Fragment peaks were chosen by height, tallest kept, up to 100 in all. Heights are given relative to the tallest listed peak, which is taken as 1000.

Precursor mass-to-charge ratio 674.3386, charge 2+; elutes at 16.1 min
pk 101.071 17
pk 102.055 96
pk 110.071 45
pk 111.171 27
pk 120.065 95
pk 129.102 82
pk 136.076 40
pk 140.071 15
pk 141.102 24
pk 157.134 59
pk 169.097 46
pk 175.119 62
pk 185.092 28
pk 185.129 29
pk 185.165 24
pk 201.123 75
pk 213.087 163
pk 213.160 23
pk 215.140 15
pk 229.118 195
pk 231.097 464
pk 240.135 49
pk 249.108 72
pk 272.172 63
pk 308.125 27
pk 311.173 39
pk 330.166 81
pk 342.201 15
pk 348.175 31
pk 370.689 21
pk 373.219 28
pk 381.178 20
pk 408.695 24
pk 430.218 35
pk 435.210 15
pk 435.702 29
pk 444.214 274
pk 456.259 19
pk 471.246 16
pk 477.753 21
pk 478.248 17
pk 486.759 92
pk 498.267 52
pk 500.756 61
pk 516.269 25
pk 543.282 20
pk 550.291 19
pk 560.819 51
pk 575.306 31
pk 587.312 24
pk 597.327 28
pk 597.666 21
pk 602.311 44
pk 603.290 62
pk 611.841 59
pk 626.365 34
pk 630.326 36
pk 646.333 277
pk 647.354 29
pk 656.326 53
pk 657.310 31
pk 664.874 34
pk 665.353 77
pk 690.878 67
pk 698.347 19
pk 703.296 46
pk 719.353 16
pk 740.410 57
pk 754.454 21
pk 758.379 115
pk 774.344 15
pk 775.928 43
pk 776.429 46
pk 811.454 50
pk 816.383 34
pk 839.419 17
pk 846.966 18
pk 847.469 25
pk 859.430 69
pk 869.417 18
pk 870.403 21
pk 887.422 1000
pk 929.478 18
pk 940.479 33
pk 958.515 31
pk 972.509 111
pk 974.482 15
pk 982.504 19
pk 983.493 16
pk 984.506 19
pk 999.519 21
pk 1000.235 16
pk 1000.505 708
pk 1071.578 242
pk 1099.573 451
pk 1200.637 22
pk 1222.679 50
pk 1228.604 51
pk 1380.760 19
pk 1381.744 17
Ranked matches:
  AIDRSSQEIVET [very strong, 99%]
Formula: C55H94N16O23; Precursor mass error: -3.8 ppm; Intensity explained: 62%; Cleavages seen: 8 of 11; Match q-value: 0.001; From protein: Small ribosomal subunit protein uS10 (rpsJ, B2UMU1); Protein's organism: Akkermansia muciniphila; Measured neutral mass: 1346.663 Da; Peptide ends: one end was not made by the enzyme; Order not fixed by the main ion series: A1-I2, D3-R4
Fragment annotation:
ion	m/z
Imm-Q	101.07
y1-H2O	102.06
y1	120.07
a2	157.13
b2	185.13
internal-IV-CO	185.17
internal-ID-CO	201.12
internal-IV	213.16
internal-ID	229.12
y2-H2O	231.10
y2	249.11
y3-H2O	330.17
internal-EIV	342.20
y3	348.18
b7-H2O²⁺	370.69
b8-H2O²⁺	435.21
b8-NH3²⁺	435.70
b8²⁺	444.21
b4	456.26
internal-EIVE	471.25
b9²⁺	500.76
b10²⁺	550.29
b6	630.33
b7	758.38
a8	859.43
b8-H2O	869.42
b8-NH3	870.40
b8	887.42
a9	972.51
b9-H2O	982.50
b9	1000.51
a10	1071.58
b10	1099.57

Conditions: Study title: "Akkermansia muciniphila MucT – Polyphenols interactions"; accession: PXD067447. The sample was sourced from Akkermansia muciniphila ATCC BAA-835. Conditions of this sample: strain: MucT (ATCC BAA-835); material: cells; medium: basal medium; treatment: vehicle control; time: 21 h. The peptides result from digestion with trypsin. The mass spectrometer used was Orbitrap Exploris 480, with HCD as the fragmentation method.